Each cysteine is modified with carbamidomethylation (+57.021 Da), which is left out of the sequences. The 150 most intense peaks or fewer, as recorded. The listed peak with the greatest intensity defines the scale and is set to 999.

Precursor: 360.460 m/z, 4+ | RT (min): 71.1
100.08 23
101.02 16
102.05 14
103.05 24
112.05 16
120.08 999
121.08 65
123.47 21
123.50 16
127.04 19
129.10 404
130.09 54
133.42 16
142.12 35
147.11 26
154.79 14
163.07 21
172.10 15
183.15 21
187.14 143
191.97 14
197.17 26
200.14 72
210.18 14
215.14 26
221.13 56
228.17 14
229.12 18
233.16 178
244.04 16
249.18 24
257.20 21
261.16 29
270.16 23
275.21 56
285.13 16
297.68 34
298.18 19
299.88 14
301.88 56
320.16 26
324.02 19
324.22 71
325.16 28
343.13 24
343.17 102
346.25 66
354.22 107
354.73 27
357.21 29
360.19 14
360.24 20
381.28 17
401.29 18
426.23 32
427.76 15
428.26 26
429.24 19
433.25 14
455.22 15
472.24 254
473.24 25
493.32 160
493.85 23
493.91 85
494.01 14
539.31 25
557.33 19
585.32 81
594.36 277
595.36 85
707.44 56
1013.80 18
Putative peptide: KVEDLFLTFAKK
Probability: 0.90
Could also be: -
Calculated monoisotopic mass: 1437.8232 Da | Matched intensity: 76% | Protein: Spectrin alpha chain, non-erythrocytic 1 (SPTAN1, Q13813) | Residues: 2088-2099 | Organism: Homo sapiens | Observed mass: 1437.811 Da | Order not shown by the fragments: K1-V2
Fragment ions: 120.08: imm(F), 129.10: y1-H2O, 594.36: y5, 472.24: b4, 233.16: internal LF-CO, 493.32: y4, 187.14: internal LT-CO, 354.22: y6 2+, 595.36: y5 iso1, 585.32: b5, 200.14: internal AK, 346.25: y3, 121.08: imm(F) iso1, 707.44: y6, 275.21: y2, 130.09: y1-NH3, 297.68: y5 2+, 357.21: b3, 261.16: internal LF, 354.73: y6 2+ iso1, 215.14: internal LT, 147.11: y1, 320.16: internal TFA, 473.24: b4 iso1, 257.20: y2-H2O, 557.33: a5, 298.18: y5 2+ iso1, 229.12: internal VE, 427.76: y7 2+, 102.05: imm(E), 228.17: b2

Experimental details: Source species: Homo sapiens. Protein digestion was performed with trypsin. Dissociation method: HCD.